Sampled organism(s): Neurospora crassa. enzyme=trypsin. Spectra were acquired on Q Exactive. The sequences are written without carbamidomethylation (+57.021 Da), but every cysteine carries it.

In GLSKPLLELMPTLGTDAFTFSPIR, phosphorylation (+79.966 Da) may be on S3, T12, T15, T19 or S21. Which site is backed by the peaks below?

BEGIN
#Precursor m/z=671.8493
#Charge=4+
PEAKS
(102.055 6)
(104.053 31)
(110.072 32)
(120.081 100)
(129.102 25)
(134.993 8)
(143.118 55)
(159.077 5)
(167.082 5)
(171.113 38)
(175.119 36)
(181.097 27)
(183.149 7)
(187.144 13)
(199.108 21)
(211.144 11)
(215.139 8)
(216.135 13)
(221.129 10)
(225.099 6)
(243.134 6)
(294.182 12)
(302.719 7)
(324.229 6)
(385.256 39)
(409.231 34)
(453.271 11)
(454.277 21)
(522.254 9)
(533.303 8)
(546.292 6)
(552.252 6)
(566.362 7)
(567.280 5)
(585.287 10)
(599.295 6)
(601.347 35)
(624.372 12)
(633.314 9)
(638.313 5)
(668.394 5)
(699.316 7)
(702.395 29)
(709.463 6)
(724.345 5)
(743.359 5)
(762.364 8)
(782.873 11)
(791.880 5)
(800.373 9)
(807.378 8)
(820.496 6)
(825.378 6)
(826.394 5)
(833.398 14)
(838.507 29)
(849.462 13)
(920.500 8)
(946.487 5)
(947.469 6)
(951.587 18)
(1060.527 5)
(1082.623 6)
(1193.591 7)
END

It sits on S21: GLSKPLLELMPTLGTDAFTFS[Phospho]PIR. Fits S21, not T19: y4+ at 552.252 and y5+ at 699.316. Evidence: y4+ at 552.252, y5+ at 699.316 and y6+ at 800.373. Fits S21. Does not fit T15. y4+ at 552.252, y5+ at 699.316 and y6+ at 800.373: consistent with S21, not with T12.

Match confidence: 0.99
Assigned peaks:
  102.055 imm. E
  104.053 imm. M
  120.081 imm. F
  143.118 a2+
  159.077 internal GT
  171.113 b2+
  175.119 y1+
  181.097 internal PT-H2O
  183.149 internal PL-CO
  187.144 internal TL-CO
  199.108 internal PT
  211.144 internal PL
  215.139 internal TL
  216.135 internal SK
  243.134 internal LE
  324.229 internal PLL
  385.256 y3+
  453.271 internal PLLE
  454.277 y4-H3PO4+
  533.303 b10-NH3++
  552.252 y4+
  585.287 internal PTLGTD
  601.347 y5-H3PO4+
  699.316 y5+
  702.395 y6-H3PO4+
  709.463 b7+
  800.373 y6+
  820.496 b8-H2O+
  838.507 b8+
  849.462 y7-H3PO4+
  920.500 y8-H3PO4+
  951.587 b9+
  1082.623 b10+
  1193.591 y11-H3PO4+